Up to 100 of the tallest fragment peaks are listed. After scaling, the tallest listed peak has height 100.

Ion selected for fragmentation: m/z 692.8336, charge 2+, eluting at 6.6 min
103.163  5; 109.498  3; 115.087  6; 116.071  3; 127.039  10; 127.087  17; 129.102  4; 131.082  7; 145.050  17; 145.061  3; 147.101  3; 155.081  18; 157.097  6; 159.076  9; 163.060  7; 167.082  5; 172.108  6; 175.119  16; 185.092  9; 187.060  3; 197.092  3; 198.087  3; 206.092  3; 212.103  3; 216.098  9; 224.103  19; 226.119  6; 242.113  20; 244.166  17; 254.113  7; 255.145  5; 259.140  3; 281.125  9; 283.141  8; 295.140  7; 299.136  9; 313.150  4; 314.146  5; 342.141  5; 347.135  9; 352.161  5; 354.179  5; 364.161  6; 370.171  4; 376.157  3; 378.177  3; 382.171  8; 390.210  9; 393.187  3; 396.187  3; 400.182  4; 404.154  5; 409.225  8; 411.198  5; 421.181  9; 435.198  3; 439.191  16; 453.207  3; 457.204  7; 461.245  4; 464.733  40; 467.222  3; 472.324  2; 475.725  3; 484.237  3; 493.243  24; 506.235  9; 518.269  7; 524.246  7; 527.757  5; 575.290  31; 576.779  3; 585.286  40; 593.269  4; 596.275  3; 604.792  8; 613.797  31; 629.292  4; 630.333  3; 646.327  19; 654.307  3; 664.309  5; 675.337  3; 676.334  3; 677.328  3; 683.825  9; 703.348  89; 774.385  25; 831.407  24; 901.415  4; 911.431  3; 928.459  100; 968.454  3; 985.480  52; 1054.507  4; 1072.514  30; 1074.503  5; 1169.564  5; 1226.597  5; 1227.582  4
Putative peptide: SAGPSGPGAGAGGAGGTR
Est. probability: 0.99
Modified residues: none
Calculated mass: 1383.6491 Da
Mass error: +2.6 ppm
Intensity explained: 77%
Bond coverage: 14 of 17
Protein: Uncharacterized protein (CHLRE_01g009850v5, A0A2K3E5B7)
Taxon: Chlamydomonas reinhardtii
Order not fixed by the main ion series: S1-A2, G15-T17
Peak assignments: 127.087 -> GP-CO internal; 131.082 -> a2; 145.061 -> SG internal; 155.081 -> GP internal; 157.097 -> PS-CO internal; 159.076 -> b2; 167.082 -> PS-H2O internal; 175.119 -> y1; 185.092 -> PS internal; 198.087 -> b3-H2O; 212.103 -> GPG internal; 216.098 -> b3; 224.103 -> GPS-H2O internal; 226.119 -> AGP internal; 242.113 -> GPS internal; 259.140 -> y2-NH3; 283.141 -> GPGA internal; 295.140 -> b4-H2O; 299.136 -> GPSG internal; 313.150 -> b4; 354.179 -> PGAGA internal; 382.171 -> b5-H2O; 390.210 -> y4; 396.187 -> PSGPG internal; 400.182 -> b5; 411.198 -> PGAGAG internal; 439.191 -> b6-H2O; 457.204 -> b6; 461.245 -> y5; 464.733 -> y12 2+; 467.222 -> PSGPGA internal; 484.237 -> y13-H2O 2+; 493.243 -> y13 2+; 518.269 -> y6; 527.757 -> y14-H2O 2+; 575.290 -> y7; 585.286 -> y15 2+; 593.269 -> b8-H2O; 604.792 -> y16-H2O 2+; 613.797 -> y16 2+; 646.327 -> y8; 664.309 -> b9-H2O; 683.825 -> p-H2O 2+; 703.348 -> y9; 774.385 -> y10; 831.407 -> y11; 911.431 -> y12-NH3; 928.459 -> y12; 968.454 -> y13-NH3; 985.480 -> y13; 1054.507 -> y14-H2O; 1072.514 -> y14; 1169.564 -> y15; 1226.597 -> y16

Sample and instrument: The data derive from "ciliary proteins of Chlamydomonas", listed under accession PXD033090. Taxonomy: Chlamydomonas reinhardtii. Recorded for this sample: strain: 21gr (CC-1690, mt+); genotype: wild type; material: cilia. The proteins were cleaved with trypsin. Fragment spectra were generated by HCD and measured on Q Exactive HF.